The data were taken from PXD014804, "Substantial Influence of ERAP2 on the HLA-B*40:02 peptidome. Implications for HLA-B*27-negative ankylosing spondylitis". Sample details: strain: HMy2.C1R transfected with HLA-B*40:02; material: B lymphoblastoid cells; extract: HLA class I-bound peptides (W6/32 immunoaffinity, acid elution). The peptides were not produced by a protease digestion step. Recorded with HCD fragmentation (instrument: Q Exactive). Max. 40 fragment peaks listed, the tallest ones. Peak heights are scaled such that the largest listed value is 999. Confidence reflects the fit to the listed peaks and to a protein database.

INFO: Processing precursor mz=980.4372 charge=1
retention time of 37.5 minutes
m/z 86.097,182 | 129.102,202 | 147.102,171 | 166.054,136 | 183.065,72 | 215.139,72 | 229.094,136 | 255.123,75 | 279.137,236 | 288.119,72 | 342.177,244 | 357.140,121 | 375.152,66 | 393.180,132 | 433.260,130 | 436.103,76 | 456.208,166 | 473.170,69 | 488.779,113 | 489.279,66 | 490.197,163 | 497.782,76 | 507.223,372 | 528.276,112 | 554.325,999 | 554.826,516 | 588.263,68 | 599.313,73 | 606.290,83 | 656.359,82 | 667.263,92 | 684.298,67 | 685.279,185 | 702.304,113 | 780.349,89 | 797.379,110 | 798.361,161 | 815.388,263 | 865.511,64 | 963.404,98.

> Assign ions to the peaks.
166.054 is y1, 279.137 is y2, 393.180 is y3, 507.223 is y4, 606.290 is y5, 288.119 is b3, 375.152 is b4, 588.263 is b6, 702.304 is b7, 815.388 is b8, 215.139 is y2-CH4SO, 490.197 is y4-NH3, 357.140 is b4-H2O, 456.208 is b5-H2O, 684.298 is b7-H2O, 685.279 is b7-NH3, 797.379 is b8-H2O, 798.361 is b8-NH3, 963.404 is parent-NH3, 229.094 is internal-NN, 342.177 is internal-NNL, 86.097 is imm. L/I

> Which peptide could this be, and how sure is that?
1. SEASVNNLM[+15.9949] (prob. 99%)

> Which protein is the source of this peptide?
Mediator of RNA polymerase II transcription subunit 24 (MED24, O75448), residues 374 to 382.

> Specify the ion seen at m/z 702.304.
m/z 702.304 is b7: the first 7 residues (SEASVNN), charge 1+.